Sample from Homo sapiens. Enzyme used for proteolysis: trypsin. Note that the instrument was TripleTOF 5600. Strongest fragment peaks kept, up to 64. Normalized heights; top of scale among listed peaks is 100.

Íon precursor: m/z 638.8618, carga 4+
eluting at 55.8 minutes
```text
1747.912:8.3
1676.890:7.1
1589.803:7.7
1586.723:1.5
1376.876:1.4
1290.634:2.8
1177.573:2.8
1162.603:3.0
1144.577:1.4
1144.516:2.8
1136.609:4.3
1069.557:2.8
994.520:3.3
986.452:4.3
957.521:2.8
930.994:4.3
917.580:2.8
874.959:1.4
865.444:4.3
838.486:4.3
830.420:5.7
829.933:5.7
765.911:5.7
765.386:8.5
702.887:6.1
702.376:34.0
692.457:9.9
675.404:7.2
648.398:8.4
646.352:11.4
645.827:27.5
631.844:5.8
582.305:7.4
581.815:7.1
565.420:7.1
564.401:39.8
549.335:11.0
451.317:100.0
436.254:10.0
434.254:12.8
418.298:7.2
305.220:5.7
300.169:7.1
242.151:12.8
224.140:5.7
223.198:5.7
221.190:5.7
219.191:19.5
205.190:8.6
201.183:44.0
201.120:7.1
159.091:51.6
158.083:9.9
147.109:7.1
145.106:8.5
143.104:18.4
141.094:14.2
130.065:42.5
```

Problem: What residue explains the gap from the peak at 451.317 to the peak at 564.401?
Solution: Between the peaks lies a gap of 113.084, matching leucine or isoleucine (L/I), for which the residue mass is 113.084.

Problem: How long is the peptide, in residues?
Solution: Peptide length = 17 residues.

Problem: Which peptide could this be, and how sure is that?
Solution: {"[iTRAQ8plex]-ESGDREALQLWSALQLK[iTRAQ8plex]": 0.99}

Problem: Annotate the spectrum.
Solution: 159.091 [imm W] | 242.151 [internal LQ] | 300.169 [internal LW] | 434.254 [b1+] | 451.317 [y1+] | 564.401 [y2+] | 581.815 [b8++] | 645.827 [b9++] | 692.457 [y3+] | 702.376 [b10++] | 829.933 [b12-H2O++] | 830.420 [b12-NH3++] | 865.444 [b13-H2O++] | 930.994 [b14++] | 1144.577 [b8-H2O+] | 1162.603 [b8+] | 1290.634 [b9+] | 1589.803 [b11+] | 1747.912 [b13+]

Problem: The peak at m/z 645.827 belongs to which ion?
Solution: The peak at m/z 645.827 comes from b9++, that is, the first 9 residues (ESGDREALQ), charge 2+.

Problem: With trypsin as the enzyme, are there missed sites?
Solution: Total missed: 1 (after R5).